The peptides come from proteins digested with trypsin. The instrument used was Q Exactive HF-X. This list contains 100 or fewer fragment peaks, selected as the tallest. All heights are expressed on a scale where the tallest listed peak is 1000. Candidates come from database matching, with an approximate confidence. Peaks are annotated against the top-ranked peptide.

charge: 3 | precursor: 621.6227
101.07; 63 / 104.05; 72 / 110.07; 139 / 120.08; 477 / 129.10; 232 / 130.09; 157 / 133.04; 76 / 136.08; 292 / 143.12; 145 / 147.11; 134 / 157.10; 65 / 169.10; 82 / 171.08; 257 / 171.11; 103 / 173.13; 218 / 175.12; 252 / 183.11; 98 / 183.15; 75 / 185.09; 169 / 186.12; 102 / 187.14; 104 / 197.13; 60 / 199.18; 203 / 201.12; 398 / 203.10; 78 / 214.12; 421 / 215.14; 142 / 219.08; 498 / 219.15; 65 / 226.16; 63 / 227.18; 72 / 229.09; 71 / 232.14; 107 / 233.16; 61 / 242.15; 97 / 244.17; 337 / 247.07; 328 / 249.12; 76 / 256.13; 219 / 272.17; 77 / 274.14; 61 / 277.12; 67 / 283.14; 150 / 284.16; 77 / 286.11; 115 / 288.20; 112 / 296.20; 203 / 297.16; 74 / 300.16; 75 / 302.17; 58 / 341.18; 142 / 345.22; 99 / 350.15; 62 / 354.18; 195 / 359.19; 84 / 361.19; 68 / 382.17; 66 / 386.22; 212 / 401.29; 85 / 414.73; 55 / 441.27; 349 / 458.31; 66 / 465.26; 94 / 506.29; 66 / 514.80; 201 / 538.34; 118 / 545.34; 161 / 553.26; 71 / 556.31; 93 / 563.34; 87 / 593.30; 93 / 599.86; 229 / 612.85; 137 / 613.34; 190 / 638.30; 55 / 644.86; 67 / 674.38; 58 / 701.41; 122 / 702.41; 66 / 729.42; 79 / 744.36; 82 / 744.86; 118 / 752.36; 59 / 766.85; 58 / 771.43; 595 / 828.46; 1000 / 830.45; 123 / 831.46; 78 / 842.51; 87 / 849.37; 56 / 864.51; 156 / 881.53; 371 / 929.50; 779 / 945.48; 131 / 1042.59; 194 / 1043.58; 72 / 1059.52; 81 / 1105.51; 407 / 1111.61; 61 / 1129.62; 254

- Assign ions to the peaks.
  y1 +R at 175.12 | y2 +I at 288.20 | y3 +I at 401.29 | y4 +H at 538.34 | y5 +Y at 701.41 | y6 +E at 830.45 | y7 +D at 945.48 | y8 +C(cam) at 1105.51 | y8^2 at 553.26 | y10^2 +GI at 638.30 | y13^2 +GGN at 752.36 | b2 +DM at 247.07 | a2 at 219.08 | imm(M) at 104.05 | imm(H) at 110.07 | imm(C(cam)) at 133.04 | imm(Y) at 136.08

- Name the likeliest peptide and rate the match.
  DMLGGNGIC(cam)DEYHIIR (99%)

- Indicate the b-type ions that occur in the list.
  b2.

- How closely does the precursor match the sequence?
  Compared with the calculated m/z (621.6223), the error amounts to +0.6 ppm.